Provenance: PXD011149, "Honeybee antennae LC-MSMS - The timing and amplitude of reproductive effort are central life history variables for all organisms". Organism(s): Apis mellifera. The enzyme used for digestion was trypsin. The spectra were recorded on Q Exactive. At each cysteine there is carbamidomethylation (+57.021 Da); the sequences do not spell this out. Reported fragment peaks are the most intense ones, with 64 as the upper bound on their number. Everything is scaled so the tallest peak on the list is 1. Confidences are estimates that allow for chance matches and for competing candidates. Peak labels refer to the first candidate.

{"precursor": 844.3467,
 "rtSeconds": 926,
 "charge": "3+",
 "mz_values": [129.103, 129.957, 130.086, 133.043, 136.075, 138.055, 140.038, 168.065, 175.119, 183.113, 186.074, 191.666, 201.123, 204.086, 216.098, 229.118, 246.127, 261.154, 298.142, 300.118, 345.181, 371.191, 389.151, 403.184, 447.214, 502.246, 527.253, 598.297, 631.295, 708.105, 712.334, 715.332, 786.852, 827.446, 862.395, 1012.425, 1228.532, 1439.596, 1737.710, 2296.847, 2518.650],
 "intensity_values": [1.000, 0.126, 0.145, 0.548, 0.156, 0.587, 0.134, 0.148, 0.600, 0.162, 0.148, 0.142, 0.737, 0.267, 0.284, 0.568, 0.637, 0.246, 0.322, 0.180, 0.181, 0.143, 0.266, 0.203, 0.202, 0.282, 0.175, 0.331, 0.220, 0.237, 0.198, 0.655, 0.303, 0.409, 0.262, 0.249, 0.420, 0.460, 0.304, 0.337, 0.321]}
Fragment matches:
261.15: y(2)
447.21: y(4)
1012.43: y(8)
1439.60: y(12)
229.12: b(2)
389.15: b(3)
129.10: y(1)-H2O
130.09: y(1)-NH3
201.12: a(2)
300.12: int(PSD)
133.04: imm C(cam)
136.08: imm Y
Possible peptides: {"VECLSNNDCPSDKYCNQDANK": "90%"}
Intensity explained: 36%; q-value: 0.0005; Protein: Uncharacterized protein LOC551170 isoform X1 (LOC551170, A0A7M7KZT6); Protein positions: 2275-2295; Precursor neutral mass: 2530.018 Da; Order taken from the database: V1-E2, L4-C9, P10-K13, Y14-Q17, D18-A19, N20-K21